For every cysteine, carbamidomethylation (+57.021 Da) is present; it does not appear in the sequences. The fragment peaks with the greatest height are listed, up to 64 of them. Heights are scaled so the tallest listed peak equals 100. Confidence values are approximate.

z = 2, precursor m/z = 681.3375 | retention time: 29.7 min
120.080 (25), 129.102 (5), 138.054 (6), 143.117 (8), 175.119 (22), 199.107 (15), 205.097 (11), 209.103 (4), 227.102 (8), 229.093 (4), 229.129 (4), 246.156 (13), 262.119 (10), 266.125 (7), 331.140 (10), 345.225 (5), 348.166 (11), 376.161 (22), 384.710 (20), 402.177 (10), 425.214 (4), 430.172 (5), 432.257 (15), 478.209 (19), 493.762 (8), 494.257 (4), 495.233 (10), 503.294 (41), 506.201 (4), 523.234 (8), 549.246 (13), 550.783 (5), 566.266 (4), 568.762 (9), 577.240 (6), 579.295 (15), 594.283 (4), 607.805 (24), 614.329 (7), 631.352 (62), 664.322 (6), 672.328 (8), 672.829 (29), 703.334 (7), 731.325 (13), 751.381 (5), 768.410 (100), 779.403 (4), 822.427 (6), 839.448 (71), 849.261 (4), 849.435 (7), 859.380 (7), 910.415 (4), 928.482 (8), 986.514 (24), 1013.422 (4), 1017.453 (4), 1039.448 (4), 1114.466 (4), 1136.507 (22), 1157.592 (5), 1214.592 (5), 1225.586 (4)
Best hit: FGGNFAHQASVAR
Confidence: 0.99
PTMs: none
Formula: C60H88N20O17
Calculated monoisotopic mass: 1360.6636 Da
Share of listed intensity explained: 77%
Cleavages seen: 12 of 12
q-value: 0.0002
Protein match: Tripeptidyl-peptidase 1 (TPP1, O14773)
Position in protein: 247-259
Cleavage: one end was not made by the enzyme
Matched peaks:
| m/z | ion |
|---|---|
| 120.08 | Imm-F |
| 175.12 | y_1 |
| 205.10 | b_2 |
| 209.10 | AH internal |
| 229.09 | GGN internal |
| 229.13 | y_2-NH3 |
| 246.16 | y_2 |
| 262.12 | b_3 |
| 266.13 | HQ internal |
| 345.23 | y_3 |
| 348.17 | a_4 |
| 376.16 | b_4 |
| 384.71 | y_7^2 |
| 432.26 | y_4 |
| 493.76 | y_9^2 |
| 495.23 | a_5 |
| 503.29 | y_5 |
| 506.20 | b_5-NH3 |
| 523.23 | b_5 |
| 550.78 | y_10^2 |
| 577.24 | b_6-NH3 |
| 579.30 | y_11^2 |
| 594.28 | b_12^2 |
| 607.81 | y_12^2 |
| 614.33 | y_6-NH3 |
| 631.35 | y_6 |
| 672.33 | p-H2O^2 |
| 672.83 | p-NH3^2 |
| 703.33 | a_7 |
| 731.33 | b_7 |
| 751.38 | y_7-NH3 |
| 768.41 | y_7 |
| 822.43 | y_8-NH3 |
| 839.45 | y_8 |
| 859.38 | b_8 |
| 986.51 | y_9 |
| 1017.45 | b_10 |
| 1214.59 | y_12 |

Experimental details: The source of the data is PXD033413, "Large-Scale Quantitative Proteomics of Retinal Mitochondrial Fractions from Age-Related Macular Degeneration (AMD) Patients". Organism of origin: Homo sapiens. Experimental condition: material: retinal pigment epithelium, organelle-enriched fraction; clinical group: no AMD (Minnesota Grading System stage 1). For digestion, trypsin was used. The instrument in this experiment was Orbitrap Fusion Lumos.